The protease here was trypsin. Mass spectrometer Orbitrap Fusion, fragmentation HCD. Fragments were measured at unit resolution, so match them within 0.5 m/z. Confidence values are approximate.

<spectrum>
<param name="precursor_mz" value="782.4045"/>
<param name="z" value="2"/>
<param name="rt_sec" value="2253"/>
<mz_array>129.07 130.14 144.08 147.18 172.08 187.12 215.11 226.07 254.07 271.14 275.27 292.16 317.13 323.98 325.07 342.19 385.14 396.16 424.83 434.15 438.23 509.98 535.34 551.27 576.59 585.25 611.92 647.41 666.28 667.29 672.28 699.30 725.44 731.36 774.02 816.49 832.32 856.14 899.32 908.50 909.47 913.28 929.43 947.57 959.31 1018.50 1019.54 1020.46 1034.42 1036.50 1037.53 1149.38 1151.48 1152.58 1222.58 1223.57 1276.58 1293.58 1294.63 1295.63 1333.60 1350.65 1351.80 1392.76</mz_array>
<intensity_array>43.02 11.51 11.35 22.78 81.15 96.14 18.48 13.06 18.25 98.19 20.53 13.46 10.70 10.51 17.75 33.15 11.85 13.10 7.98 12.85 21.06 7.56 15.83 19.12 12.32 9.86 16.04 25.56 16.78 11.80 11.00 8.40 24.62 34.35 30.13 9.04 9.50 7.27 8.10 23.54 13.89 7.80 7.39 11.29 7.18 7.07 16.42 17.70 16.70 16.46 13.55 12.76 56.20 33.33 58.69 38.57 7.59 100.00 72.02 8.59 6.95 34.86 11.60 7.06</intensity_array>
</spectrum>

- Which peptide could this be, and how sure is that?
  NGVAADQLEDIYKK [99%]

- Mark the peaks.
  129.07: y1-H2O
144.08: a2
147.18: y1
172.08: b2
254.07: b3-NH3
271.14: b3
275.27: y2
325.07: b4-NH3
342.19: b4
385.14: a5
396.16: b5-NH3
438.23: y3
509.98: y8-H2O^2+
551.27: y4
576.59: y9^2+
611.92: y10^2+
647.41: y11^2+
666.28: y5
725.44: y13^2+
908.50: y7
909.47: y7 iso1
1018.50: y8-H2O
1019.54: y8-NH3
1036.50: y8
1037.53: y8 iso1
1151.48: y9
1152.58: y9 iso1
1222.58: y10
1223.57: y10 iso1
1276.58: y11-NH3
1293.58: y11
1294.63: y11 iso1
1392.76: y12

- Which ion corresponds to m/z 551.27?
  m/z 551.27 is y4: the last 4 residues (IYKK), charge 1+.

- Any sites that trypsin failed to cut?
  The count is 1, after K13.

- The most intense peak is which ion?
  The peak at m/z 1293.58 comes from y11, that is, the last 11 residues (AADQLEDIYKK), charge 1+.